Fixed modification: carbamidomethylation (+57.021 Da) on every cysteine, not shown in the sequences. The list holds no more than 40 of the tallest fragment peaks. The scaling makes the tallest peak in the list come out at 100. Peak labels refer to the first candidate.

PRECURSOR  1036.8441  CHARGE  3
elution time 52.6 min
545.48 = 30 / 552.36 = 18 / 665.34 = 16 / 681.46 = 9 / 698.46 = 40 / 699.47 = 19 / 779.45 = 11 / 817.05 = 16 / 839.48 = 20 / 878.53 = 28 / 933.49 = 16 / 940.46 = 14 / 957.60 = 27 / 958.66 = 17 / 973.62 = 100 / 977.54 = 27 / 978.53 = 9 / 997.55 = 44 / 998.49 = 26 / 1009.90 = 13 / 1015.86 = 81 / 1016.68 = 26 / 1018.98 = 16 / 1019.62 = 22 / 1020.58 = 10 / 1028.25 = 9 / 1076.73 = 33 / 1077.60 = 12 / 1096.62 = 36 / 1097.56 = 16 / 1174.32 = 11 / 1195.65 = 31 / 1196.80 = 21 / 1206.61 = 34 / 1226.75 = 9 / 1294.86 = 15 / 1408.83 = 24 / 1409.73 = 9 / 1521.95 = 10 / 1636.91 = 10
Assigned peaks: 933.49 -> y8, 545.48 -> y9++, 1076.73 -> y19++, 698.46 -> b6, 957.60 -> b9, 681.46 -> b6-NH3, 940.46 -> b9-NH3, 699.47 -> b6 isotope, 958.66 -> b9 isotope
Matches:
- RITVIDSGDTTM[+15.9949]MPGELADRPLYEAANR: long shot, 30%
- RITVIDSGDTTMM[+15.9949]PGELADRPLYEAANR: long shot, 30%
The doubt is over which residue is modified.
Precursor neutral mass: 3107.510 Da

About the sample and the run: Sample origin: Cutibacterium granulosum DSM 20700. Digestion enzyme: trypsin. Instrument: Orbitrap Fusion Lumos, CID. Fragment tolerance: 0.5 m/z.